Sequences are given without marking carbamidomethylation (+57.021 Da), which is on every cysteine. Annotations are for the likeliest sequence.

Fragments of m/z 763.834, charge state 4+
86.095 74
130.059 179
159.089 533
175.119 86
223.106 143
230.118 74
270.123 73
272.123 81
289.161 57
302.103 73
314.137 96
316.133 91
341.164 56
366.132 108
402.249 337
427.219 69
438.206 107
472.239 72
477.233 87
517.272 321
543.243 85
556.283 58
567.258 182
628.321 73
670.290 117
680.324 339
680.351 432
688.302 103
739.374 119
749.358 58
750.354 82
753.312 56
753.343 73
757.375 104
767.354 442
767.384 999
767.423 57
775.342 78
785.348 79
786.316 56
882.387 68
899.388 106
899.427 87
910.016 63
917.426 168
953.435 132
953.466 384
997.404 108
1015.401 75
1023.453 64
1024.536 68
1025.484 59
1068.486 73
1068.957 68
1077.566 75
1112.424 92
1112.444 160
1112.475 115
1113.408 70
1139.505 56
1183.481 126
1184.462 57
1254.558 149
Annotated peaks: [(175.119, "y_1 +R"), (289.161, "y_2 +N"), (402.249, "y_3 +I"), (517.272, "y_4 +D"), (680.324, "y_5 +Y"), (767.354, "y_6 +S"), (953.435, "y_7 +W"), (477.233, "y_7(2+)"), (1139.505, "y_9 +DA"), (1254.558, "y_10 +D"), (785.348, "y_12(2+) +WE"), (230.118, "b_3 +AAS"), (543.243, "b_6 +PSE"), (757.375, "b_8 +LT"), (749.358, "y_6-H2O"), (750.354, "y_6-NH3"), (739.374, "b_8-H2O"), (899.388, "b_9-H2O"), (272.123, "internal SPS"), (314.137, "internal PSE"), (341.164, "internal PGW"), (366.132, "internal SYD"), (427.219, "internal PSEL"), (567.258, "internal PPGWE"), (688.302, "internal PSELTC"), (86.095, "imm(L/I)"), (159.089, "imm(W)")]
Sequence: AASPSELTCPPGWEWEDDAWSYDINR [0.99]
Formula: C135H186N34O46S | Monoisotopic mass: 3051.2981 Da | Matched intensity: 46% | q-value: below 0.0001 | Protein match: Myoferlin (MYOF, Q9NZM1) | Residues: 961-986 | Protein's organism: Homo sapiens | Measured neutral mass: 3051.307 Da | Stretches of unproven order: A1-S3, P4-E6, L7-T8, C9-E14, W15-E16, D18-A19

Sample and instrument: Species of origin: Homo sapiens. Proteins were cut into peptides with trypsin. The instrument in this experiment was TripleTOF 5600.